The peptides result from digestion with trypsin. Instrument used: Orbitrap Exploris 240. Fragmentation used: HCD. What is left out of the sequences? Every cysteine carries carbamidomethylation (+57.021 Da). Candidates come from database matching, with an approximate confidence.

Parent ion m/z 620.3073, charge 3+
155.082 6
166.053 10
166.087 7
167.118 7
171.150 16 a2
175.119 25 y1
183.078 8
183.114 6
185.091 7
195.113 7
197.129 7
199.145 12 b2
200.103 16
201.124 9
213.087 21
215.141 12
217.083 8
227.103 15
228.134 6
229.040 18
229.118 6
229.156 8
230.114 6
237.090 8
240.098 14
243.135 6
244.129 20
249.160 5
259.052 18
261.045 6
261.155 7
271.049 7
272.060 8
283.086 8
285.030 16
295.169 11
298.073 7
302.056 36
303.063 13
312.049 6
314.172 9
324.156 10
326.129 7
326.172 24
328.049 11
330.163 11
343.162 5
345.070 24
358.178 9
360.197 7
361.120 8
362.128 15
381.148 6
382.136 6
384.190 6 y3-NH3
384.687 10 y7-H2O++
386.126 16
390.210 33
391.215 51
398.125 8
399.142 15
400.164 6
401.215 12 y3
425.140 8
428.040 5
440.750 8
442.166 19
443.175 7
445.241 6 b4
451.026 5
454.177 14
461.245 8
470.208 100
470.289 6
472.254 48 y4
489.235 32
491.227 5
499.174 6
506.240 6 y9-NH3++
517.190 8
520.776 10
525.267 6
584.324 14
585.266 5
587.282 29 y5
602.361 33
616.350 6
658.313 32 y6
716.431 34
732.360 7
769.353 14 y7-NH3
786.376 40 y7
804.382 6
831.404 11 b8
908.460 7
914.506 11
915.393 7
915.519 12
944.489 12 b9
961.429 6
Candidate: VVVM(+15.99)SQGNIEQADAPER
How sure: 0.99
Alternative assignments: none
Mods: oxidation on M4; Elemental formula: C76H127N23O29S; Calculated mass: 1857.8891 Da; Intensity explained: 21%; Observed mass: 1857.900 Da